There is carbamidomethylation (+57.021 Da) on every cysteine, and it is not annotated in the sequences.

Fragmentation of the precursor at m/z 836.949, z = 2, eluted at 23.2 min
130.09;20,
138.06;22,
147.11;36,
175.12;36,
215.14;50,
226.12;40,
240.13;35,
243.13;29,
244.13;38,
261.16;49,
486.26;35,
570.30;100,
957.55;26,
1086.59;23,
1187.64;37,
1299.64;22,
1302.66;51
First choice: LEKDTEGLRQELNK
P(correct): 99%
Next best: none found
PTMs: none | Elemental formula: C70H121N21O26 | Calculated monoisotopic mass: 1671.8792 Da | Cleavages seen: 8 of 13 | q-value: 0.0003 | From protein: Apolipoprotein A-I (APOA1, A0A9L0RR06) | Species: Equus caballus | Order taken from the database: L1-E2, G7-E11
Peak annotations:
130.09;20 "y1-17",
138.06;22 "?",
147.11;36 "y1",
175.12;36 "?",
215.14;50 "a2",
226.12;40 "?",
240.13;35 "?",
243.13;29 "b2",
244.13;38 "y2-17",
261.16;49 "y2",
486.26;35 "b4",
570.30;100 "?",
957.55;26 "y8",
1086.59;23 "y9",
1187.64;37 "y10",
1299.64;22 "b11",
1302.66;51 "y11"

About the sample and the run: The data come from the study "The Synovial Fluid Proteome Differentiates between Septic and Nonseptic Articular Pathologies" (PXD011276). The sample analysed here came from Equus caballus. Conditions of this sample: material: synovial fluid; health: healthy; collection: post mortem, abattoir; extract: ProteoMiner low-abundance protein enrichment, on-bead tryptic digest. Protease: trypsin. Measured on Q Exactive.